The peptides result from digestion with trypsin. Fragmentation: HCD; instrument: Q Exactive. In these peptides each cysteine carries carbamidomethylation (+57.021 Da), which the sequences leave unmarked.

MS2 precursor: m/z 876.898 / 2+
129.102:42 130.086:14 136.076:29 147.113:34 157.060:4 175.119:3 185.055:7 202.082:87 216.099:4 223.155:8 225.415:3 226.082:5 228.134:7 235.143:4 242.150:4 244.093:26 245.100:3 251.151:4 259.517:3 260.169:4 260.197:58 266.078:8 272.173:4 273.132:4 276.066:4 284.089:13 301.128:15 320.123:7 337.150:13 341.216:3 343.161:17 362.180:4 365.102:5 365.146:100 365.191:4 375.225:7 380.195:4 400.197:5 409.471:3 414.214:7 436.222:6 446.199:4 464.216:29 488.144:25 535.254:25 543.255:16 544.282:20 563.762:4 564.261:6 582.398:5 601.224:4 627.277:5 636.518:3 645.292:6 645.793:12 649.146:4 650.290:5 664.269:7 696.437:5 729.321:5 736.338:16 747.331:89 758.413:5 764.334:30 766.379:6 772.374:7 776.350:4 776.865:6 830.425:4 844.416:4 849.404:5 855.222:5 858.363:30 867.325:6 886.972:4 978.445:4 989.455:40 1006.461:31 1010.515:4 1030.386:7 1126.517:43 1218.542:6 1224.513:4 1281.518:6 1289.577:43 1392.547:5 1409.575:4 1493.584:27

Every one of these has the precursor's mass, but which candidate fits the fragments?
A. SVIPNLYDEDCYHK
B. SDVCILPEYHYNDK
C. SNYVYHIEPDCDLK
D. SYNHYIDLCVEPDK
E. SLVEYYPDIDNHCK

C: SNYVYHIEPDCDLK.

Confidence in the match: 99%
Fragment ions: 147.113 -> y1+, 260.197 -> y2+, 375.225 -> y3+, 535.254 -> y4+, 747.331 -> y6+, 989.455 -> y8+, 1126.517 -> y9+, 563.762 -> y9++, 1289.577 -> y10+, 645.292 -> y10++, 776.350 -> y12++, 202.082 -> b2+, 365.146 -> b3+, 464.216 -> b4+, 627.277 -> b5+, 764.334 -> b6+, 1006.461 -> b8+, 1218.542 -> b10+, 1493.584 -> b12+, 129.102 -> y1-H2O+, 130.086 -> y1-NH3+, 729.321 -> y6-H2O+, 858.363 -> y7-H2O+, 185.055 -> b2-NH3+, 446.199 -> b4-H2O+, 543.255 -> b9-H2O++, 337.150 -> a3+, 436.222 -> a4+, 736.338 -> a6+, 223.155 -> HI-CO internal, 251.151 -> HI internal, 273.132 -> YH-CO internal, 276.066 -> DC internal, 301.128 -> YH internal, 362.180 -> HIE-H2O internal, 380.195 -> HIE internal, 400.197 -> VYH internal, 414.214 -> YHI internal, 488.144 -> PDCD internal, 601.224 -> PDCDL internal, 136.076 -> immonium Y